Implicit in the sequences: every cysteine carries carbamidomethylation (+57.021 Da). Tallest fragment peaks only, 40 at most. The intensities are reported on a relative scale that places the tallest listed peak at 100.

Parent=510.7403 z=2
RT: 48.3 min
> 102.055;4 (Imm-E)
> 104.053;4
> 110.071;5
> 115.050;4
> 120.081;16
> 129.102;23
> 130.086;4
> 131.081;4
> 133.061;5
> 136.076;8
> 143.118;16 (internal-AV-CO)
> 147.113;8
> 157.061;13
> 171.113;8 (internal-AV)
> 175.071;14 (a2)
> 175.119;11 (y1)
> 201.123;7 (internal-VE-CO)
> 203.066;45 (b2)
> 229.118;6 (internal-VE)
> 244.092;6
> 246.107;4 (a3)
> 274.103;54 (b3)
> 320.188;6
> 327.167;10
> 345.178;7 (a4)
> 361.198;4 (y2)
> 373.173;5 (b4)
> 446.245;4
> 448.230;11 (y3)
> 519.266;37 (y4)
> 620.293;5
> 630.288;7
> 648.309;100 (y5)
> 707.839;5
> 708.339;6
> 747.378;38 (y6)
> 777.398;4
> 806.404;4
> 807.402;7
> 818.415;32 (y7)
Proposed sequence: SDAVEASWR 0.99
Monoisotopic mass: 1019.4672 Da | Precursor mass error: -1.2 ppm | Backbone bonds with an ion: 7 of 8 | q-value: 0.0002 | Residues the ladder does not order: S1-D2

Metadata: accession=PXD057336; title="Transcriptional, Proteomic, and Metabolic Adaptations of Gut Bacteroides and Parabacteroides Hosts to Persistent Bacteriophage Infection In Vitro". The protein sample was treated with trypsin for digestion. How were the spectra acquired? On Orbitrap Exploris 480, using HCD.